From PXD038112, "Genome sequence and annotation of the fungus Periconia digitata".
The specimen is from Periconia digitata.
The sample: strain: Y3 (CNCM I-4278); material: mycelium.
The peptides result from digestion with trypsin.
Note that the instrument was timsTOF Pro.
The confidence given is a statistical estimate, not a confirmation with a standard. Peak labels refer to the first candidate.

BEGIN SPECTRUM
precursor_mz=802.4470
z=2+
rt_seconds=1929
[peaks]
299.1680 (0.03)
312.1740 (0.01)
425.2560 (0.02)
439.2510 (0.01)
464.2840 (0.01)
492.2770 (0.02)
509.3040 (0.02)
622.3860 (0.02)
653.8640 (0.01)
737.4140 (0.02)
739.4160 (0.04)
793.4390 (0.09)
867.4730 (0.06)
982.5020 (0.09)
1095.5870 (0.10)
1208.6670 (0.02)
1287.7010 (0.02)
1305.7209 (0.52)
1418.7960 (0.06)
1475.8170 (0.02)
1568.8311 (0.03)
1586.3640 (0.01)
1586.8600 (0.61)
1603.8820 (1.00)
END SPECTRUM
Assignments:
* 312.1740 = y2 +HR
* 425.2560 = y3 +L
* 739.4160 = y6 +SNL
* 867.4730 = y7 +Q
* 982.5020 = y8 +D
* 1095.5870 = y9 +L
* 1208.6670 = y10 +I
* 1305.7209 = y11 +P
* 1418.7960 = y12 +L
* 1475.8170 = y13 +G
* 299.1680 = b3 +QGL
* 509.3040 = b5 +PI
* 622.3860 = b6 +L
* 737.4140 = b7 +D
* 1287.7010 = y11-18
* 492.2770 = b5-17
* 793.4390 = precursor-18^2
* 1603.8820 = precursor
* 439.2510 = internal PILD
Interpretation: QGLPILDQSNLLHR
P(correct): 0.99
Mods: none | Elemental formula: C70H118N22O21 | Backbone bonds with an ion: 10 of 13 | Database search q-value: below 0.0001 | Precursor neutral mass: 1602.879 Da | Residues whose order the peaks leave open: S9-L11, H13-R14